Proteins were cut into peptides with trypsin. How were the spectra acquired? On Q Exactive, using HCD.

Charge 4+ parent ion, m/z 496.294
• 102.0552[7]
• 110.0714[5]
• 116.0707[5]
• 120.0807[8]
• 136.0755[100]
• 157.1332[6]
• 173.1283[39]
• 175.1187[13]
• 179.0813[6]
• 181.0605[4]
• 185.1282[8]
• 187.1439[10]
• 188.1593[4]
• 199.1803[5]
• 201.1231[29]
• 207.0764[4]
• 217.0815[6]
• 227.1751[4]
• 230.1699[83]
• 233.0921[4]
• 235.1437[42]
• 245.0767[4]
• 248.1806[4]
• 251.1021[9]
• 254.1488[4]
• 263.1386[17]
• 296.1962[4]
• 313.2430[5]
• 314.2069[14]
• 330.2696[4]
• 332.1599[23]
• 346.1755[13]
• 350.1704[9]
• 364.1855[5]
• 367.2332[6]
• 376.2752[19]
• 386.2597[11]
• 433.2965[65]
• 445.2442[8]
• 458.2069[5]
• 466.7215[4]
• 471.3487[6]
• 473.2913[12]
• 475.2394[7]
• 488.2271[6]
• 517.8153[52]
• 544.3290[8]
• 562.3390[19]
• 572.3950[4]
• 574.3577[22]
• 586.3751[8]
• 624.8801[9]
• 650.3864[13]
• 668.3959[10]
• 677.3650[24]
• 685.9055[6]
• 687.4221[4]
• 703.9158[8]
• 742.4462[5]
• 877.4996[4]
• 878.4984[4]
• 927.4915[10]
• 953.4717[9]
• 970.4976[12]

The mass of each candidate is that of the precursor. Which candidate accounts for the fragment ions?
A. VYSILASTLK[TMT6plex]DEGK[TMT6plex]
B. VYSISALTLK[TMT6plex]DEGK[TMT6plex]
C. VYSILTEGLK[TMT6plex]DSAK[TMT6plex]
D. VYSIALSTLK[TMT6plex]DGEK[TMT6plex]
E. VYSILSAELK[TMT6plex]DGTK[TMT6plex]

Candidate A. Matched b and y ions by option: 11 for A, 9 for B, 4 for C, 9 for D and 5 for E.

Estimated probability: 0.99
Annotated peaks: E immonium = 102.0552, Y immonium = 136.0755, int(LA-CO) = 157.1332, int(SI-CO) = 173.1283, int(LA) = 185.1282, int(IL-CO) = 199.1803, int(SI) = 201.1231, int(DE-CO) = 217.0815, int(IL) = 227.1751, whole tag = 230.1699, int(YS-H2O) = 233.0921, a2 = 235.1437, int(DE) = 245.0767, int(YS) = 251.1021, b2 = 263.1386, int(SIL-H2O) = 296.1962, int(SIL) = 314.2069, b3-H2O = 332.1599, int(YSI-H2O) = 346.1755, b3 = 350.1704, int(YSI) = 364.1855, y1 = 376.2752, y2 = 433.2965, b4-H2O = 445.2442, int(LK[TMT6plex]) = 471.3487, int(K[TMT6plex]D) = 473.2913, y5++ = 517.8153, y3-H2O = 544.3290, y3 = 562.3390, int(TLK[TMT6plex]) = 572.3950, y6++ = 574.3577, int(LK[TMT6plex]D) = 586.3751, y7++ = 624.8801, y8++ = 668.3959, y4 = 677.3650, int(TLK[TMT6plex]D) = 687.4221, y9++ = 703.9158